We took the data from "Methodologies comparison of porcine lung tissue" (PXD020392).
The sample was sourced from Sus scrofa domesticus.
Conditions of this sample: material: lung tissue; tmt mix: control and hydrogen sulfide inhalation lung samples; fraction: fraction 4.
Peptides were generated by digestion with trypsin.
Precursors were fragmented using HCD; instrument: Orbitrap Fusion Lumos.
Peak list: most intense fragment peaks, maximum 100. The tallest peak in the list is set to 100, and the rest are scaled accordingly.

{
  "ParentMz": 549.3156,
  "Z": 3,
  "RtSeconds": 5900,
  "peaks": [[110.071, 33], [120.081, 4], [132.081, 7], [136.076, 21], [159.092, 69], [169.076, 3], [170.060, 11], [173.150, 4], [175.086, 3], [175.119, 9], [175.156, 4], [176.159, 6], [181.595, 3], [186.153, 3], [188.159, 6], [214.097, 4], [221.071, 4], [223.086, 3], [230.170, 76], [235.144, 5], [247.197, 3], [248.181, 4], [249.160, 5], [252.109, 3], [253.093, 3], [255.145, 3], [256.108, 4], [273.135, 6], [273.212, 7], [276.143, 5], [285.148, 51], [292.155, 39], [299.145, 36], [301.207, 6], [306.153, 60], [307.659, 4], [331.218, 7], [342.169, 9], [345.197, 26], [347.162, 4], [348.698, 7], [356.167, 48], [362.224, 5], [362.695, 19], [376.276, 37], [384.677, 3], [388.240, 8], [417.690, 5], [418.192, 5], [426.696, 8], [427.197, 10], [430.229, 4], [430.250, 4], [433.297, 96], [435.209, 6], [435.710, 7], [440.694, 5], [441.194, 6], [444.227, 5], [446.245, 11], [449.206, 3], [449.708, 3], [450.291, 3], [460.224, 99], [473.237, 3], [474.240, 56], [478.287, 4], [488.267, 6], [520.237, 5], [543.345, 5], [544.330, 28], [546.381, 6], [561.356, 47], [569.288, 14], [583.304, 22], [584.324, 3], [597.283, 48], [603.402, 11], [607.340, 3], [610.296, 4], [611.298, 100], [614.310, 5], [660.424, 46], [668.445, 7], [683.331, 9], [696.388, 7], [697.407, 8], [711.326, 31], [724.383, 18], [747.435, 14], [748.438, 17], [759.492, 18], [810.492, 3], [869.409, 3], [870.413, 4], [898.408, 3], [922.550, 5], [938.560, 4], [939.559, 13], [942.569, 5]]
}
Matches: {"[+229.1629]-DEHLYVGGLGK[+229.1629]": 0.99}
Precursor error: +0.5 ppm
Intensity explained: 43%
Cleavages seen: 10 of 10
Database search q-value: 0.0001
Neutral mass: 1644.925 Da
Assignments: b3 611.298, y2 433.297, tag ion 230.170, b3(2+) 306.153, b2 474.240, y5 660.424, y1 376.276, imm. H 110.071, b1 345.197, a3 583.304, imm. Y 136.076, b4(2+) 362.695, b4 724.383, y6 759.492, y4 603.402, a2 446.245, a4 696.388, y3 546.381, y7 922.550, b5(2+) 444.227
Likely co-fragmented peptide: [+229.1629]-DDHNWWQGK[+229.1629], charge 3, m/z 548.62; its peaks: b2 460.224, y3 561.356, b3 597.283, b4 711.326, y4 747.435